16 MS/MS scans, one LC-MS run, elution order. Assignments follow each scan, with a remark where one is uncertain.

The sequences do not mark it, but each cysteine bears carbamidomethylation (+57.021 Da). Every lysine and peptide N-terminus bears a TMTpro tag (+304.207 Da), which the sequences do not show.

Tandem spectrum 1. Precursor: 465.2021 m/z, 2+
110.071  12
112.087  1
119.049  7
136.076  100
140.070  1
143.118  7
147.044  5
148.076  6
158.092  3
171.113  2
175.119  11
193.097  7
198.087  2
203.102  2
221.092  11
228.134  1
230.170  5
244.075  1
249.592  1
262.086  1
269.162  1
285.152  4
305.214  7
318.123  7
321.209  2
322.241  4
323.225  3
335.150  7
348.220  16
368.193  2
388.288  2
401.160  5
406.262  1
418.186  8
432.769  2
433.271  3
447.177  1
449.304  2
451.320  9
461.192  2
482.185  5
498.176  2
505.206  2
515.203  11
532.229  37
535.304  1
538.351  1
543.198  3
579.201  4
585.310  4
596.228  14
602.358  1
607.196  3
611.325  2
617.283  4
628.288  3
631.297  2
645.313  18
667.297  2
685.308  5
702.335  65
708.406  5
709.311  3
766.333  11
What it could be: no peptide assigned

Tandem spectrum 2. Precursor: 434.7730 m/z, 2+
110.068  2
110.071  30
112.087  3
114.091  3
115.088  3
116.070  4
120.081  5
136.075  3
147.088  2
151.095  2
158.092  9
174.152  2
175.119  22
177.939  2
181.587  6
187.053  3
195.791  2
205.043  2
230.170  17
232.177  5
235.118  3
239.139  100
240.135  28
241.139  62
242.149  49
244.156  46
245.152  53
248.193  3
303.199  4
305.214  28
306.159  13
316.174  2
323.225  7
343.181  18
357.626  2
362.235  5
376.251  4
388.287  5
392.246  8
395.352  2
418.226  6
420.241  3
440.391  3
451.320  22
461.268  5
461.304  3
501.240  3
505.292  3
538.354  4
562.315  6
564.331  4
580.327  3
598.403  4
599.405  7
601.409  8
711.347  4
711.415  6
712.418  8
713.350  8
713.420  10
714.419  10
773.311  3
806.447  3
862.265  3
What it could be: unidentified

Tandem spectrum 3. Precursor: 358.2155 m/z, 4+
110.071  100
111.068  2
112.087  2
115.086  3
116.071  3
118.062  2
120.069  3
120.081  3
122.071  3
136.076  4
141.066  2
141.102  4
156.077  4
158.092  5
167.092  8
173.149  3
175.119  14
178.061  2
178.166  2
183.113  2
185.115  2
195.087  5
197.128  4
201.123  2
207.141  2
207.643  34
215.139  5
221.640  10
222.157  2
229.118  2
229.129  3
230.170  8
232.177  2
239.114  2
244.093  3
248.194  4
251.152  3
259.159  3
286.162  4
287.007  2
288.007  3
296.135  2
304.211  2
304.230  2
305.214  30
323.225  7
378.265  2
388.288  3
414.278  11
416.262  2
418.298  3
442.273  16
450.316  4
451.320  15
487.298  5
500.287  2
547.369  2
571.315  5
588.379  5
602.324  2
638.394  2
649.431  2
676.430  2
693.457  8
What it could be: {"HELTGHK": "30%"}
Fragment ions: y1 451.320 | y2 588.379 | b1 442.273 | b1++ 221.640 | b2 571.315 | b2++ 286.162 | a1 414.278 | int(GH-CO) 167.092 | int(GH) 195.087 | int(LT-H2O) 197.128 | int(LT) 215.139 | int(TGH) 296.135 | Imm-H 110.071 | cleaved tag 305.214

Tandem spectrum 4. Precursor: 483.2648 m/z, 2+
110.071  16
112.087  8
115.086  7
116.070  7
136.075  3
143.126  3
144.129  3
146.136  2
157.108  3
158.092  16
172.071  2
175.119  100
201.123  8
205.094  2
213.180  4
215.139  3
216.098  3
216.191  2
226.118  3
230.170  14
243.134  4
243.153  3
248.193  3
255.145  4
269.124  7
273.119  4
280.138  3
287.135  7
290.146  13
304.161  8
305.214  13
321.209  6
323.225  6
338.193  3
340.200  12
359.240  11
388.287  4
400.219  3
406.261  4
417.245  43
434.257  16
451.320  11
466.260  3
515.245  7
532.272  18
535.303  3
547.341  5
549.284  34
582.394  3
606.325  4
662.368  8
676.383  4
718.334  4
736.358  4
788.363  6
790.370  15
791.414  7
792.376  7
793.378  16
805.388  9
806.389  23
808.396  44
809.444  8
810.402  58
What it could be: none found

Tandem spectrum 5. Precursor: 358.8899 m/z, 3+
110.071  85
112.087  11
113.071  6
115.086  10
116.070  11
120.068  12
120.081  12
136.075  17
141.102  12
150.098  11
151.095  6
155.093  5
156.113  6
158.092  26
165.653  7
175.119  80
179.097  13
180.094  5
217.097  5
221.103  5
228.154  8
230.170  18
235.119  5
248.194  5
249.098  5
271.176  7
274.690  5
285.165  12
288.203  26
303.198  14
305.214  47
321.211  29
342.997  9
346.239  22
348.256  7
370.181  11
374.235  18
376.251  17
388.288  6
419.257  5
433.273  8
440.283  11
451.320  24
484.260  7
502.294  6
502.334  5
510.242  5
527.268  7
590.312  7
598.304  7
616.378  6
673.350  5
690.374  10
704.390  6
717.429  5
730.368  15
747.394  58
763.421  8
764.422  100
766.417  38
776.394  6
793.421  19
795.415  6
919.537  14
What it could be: not identified

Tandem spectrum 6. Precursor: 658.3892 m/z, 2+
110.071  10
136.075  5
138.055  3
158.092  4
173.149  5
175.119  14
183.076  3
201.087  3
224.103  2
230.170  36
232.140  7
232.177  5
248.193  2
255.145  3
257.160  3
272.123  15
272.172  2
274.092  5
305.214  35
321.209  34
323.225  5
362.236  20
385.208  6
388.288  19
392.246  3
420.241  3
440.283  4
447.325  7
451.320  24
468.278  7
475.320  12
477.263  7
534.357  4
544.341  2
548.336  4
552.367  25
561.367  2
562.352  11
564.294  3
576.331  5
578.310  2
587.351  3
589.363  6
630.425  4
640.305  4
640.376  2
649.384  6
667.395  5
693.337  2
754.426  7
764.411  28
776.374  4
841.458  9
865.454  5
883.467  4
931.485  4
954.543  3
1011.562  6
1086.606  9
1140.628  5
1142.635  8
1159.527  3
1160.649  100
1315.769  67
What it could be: {"GLSSDTK": "85%"}
Theoretical neutral mass: 1314.7640 Da
Bond coverage: 6 of 6
Fragment ions: y1 451.320 | y2 552.367 | y3 667.395 | y4 754.426 | y5 841.458 | y6 954.543 | b1 362.236 | b2 475.320 | b3 562.352 | b4 649.384 | b5 764.411 | b6 865.454 | b3-H2O 544.341 | a2 447.325 | a3 534.357 | prec 1315.769 | cleaved tag 305.214

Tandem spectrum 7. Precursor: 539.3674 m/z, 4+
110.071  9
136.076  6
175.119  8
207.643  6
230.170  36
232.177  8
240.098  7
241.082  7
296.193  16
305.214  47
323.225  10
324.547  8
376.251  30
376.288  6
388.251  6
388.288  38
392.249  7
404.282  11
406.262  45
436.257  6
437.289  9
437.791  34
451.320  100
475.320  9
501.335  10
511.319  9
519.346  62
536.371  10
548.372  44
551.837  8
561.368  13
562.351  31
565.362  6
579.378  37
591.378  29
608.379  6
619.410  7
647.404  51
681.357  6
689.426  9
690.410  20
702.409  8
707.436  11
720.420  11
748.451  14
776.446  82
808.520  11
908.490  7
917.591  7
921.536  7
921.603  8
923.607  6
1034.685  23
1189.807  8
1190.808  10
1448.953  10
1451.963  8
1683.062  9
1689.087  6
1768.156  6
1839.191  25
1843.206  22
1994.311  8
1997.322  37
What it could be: {"VAGKPLKPK": "75%"}
Fragment ions: y1 451.320 | y2 548.372 | y5 1190.808 | b1 404.282 | b2 475.320 | b6-NH3++ 579.378 | a1 376.288 | cleaved tag 305.214

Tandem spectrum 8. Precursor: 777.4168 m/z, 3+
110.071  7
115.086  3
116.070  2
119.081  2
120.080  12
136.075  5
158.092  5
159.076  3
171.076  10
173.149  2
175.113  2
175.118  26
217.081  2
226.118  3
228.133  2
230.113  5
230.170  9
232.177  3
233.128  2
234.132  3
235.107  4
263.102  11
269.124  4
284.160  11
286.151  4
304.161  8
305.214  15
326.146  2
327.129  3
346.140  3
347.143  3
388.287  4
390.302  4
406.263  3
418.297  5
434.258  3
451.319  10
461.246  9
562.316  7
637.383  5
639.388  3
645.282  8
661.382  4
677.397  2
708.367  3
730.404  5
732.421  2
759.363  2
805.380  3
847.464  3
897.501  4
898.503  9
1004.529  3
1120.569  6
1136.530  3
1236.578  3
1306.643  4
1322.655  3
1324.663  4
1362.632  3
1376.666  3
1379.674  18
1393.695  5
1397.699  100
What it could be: unknown

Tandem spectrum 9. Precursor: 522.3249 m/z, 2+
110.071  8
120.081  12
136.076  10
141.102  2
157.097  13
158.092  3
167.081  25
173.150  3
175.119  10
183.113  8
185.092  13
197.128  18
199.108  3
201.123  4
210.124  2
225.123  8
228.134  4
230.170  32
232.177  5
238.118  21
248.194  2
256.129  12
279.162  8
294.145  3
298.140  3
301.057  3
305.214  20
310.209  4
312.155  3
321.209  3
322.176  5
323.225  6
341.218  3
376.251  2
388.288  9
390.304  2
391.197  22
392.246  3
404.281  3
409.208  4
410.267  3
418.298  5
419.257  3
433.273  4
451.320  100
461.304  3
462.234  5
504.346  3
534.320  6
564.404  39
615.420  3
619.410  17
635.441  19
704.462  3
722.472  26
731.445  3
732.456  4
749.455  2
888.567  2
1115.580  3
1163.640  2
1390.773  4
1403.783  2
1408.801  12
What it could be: unidentified

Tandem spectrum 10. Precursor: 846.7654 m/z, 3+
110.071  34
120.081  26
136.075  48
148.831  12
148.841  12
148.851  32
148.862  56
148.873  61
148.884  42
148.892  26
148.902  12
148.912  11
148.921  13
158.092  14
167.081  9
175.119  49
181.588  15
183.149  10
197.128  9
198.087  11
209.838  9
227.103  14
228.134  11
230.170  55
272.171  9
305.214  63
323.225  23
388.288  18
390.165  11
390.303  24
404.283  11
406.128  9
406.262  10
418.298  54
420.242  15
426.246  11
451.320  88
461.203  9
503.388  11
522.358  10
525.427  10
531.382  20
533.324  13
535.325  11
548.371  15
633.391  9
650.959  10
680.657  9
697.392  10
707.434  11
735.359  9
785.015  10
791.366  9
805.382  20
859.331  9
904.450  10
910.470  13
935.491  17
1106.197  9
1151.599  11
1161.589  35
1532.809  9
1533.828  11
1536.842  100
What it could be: no peptide assigned

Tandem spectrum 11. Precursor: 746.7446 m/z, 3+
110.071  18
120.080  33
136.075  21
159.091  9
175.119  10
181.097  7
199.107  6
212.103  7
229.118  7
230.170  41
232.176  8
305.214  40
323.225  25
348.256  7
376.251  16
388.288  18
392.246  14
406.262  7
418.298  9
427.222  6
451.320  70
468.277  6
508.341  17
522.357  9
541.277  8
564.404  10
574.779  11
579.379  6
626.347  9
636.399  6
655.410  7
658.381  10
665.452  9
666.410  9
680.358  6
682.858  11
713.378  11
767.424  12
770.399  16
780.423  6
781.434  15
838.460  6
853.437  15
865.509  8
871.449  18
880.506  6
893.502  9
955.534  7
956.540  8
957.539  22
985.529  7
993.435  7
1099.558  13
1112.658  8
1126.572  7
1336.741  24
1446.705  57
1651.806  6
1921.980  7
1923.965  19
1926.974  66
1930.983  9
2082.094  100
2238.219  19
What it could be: none found

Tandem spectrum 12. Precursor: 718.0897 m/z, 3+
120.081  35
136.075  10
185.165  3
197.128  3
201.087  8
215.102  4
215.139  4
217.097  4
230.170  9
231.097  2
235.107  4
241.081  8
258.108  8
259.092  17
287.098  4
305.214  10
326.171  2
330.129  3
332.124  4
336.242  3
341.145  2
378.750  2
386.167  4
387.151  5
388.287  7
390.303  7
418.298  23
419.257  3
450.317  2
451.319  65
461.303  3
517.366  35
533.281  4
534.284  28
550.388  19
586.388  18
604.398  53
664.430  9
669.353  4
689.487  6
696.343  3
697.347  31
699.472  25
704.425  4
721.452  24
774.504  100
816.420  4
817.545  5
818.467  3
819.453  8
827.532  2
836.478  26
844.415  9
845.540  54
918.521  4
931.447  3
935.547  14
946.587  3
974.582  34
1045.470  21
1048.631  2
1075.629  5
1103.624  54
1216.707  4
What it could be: unassigned

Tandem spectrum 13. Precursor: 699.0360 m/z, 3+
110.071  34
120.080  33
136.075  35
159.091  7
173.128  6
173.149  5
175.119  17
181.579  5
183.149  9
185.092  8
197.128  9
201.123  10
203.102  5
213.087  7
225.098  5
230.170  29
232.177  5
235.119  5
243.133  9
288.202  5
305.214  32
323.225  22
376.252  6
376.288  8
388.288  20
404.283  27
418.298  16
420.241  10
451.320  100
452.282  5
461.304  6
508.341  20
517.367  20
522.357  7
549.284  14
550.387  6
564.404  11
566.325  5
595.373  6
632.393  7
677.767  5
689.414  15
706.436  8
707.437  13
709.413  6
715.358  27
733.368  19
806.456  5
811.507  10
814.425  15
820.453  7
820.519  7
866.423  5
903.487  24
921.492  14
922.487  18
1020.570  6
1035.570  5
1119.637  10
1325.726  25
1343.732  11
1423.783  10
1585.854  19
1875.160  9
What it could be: unidentified

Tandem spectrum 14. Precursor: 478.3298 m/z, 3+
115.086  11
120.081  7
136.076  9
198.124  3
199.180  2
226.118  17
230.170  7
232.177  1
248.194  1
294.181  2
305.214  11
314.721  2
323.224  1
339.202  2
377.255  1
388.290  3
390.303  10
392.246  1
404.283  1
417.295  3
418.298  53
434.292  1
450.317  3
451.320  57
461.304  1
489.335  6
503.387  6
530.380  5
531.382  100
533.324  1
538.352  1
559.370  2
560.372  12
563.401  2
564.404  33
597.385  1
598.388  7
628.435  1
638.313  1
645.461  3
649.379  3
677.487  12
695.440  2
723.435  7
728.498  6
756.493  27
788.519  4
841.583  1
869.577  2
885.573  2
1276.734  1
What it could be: {"LLPQLLK": "85%", "ILPQLLK": "5%"}
Leucine and isoleucine cannot be told apart here.
Theoretical neutral mass: 1431.9674 Da
Bond coverage: 6 of 6
Fragment ions for the first candidate: y1 451.320 | y2 564.404 | y3 677.487 | b1 418.298 | b2 531.382 | b3 628.435 | b4 756.493 | b5 869.577 | y1-NH3 434.292 | y4-NH3 788.519 | y5-NH3 885.573 | a1 390.303 | a2 503.387 | a4 728.498 | a5 841.583 | int(PQ-CO) 198.124 | int(PQ) 226.118 | int(LPQ) 339.202 | cleaved tag 305.214

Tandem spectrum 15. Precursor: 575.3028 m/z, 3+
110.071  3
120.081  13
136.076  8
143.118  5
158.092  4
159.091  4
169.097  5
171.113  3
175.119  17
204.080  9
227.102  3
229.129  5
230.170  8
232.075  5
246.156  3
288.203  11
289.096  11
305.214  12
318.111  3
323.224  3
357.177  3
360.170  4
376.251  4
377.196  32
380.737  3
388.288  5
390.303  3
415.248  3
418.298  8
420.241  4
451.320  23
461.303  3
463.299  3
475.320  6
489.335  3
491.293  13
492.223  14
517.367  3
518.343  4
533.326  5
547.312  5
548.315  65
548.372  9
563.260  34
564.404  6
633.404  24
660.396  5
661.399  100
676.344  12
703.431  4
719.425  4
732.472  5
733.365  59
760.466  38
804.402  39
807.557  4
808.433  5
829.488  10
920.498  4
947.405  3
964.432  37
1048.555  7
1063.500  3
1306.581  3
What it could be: none found

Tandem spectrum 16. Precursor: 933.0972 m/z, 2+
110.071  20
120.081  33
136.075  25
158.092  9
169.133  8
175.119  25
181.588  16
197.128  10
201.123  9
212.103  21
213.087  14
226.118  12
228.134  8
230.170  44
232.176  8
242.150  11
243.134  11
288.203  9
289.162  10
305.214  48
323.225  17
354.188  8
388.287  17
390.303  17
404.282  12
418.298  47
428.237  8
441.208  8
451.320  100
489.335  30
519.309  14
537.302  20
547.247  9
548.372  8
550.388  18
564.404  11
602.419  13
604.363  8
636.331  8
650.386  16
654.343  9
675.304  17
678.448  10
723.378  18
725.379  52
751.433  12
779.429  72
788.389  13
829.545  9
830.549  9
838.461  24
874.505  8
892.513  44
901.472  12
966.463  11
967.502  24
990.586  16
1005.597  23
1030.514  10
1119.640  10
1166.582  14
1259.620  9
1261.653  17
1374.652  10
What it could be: none found

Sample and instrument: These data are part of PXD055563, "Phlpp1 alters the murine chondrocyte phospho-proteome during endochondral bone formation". The specimen is from Mus musculus. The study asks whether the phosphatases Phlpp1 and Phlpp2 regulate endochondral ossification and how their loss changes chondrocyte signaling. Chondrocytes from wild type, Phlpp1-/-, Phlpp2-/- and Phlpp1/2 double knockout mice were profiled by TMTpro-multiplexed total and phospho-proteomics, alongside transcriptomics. Digest: trypsin. The instrument in this experiment was Orbitrap Fusion Lumos.